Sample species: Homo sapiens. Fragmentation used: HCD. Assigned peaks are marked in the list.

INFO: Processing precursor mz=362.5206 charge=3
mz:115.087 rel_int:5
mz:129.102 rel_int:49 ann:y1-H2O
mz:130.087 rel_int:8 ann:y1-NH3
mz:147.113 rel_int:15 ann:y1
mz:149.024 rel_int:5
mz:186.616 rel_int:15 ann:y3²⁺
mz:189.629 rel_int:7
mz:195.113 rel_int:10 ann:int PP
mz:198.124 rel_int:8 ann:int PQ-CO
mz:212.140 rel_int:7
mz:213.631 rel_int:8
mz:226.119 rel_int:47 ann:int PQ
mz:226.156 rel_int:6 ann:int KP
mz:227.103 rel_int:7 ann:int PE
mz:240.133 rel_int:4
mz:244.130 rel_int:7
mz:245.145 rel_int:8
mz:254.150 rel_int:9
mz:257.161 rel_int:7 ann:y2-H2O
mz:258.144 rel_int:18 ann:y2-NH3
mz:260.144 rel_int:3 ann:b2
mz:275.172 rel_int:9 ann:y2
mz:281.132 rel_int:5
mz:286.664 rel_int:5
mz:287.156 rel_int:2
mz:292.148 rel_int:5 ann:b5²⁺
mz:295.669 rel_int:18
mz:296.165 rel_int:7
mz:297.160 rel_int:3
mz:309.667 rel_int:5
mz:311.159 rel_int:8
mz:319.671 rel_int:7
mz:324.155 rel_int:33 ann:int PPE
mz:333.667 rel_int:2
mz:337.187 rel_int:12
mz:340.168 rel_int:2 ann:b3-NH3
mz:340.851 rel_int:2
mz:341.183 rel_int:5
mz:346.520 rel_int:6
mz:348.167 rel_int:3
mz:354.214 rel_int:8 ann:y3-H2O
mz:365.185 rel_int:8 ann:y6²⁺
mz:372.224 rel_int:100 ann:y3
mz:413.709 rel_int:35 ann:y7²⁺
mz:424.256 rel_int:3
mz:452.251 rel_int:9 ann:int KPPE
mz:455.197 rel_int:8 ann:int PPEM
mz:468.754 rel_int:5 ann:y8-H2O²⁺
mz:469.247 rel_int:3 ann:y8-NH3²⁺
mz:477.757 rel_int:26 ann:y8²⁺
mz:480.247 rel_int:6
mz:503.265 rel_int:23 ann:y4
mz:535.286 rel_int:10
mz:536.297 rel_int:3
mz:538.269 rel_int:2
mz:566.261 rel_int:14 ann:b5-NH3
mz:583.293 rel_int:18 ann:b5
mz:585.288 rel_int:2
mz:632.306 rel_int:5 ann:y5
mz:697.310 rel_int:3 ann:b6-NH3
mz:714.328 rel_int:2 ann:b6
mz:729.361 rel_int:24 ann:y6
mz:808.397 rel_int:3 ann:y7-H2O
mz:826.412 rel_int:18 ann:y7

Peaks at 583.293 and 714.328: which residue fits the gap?
Gap: 131.035 | Match: methionine (M) | Residue mass: 131.040

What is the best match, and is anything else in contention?
1) MKPPEMPQK - 0.99

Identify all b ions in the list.
b2, b5 and b6.

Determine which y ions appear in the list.
y1, y2, y3, y4, y5, y6, y7 and y8.

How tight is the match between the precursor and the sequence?
Error -0.9 ppm vs. calculated m/z 362.5209.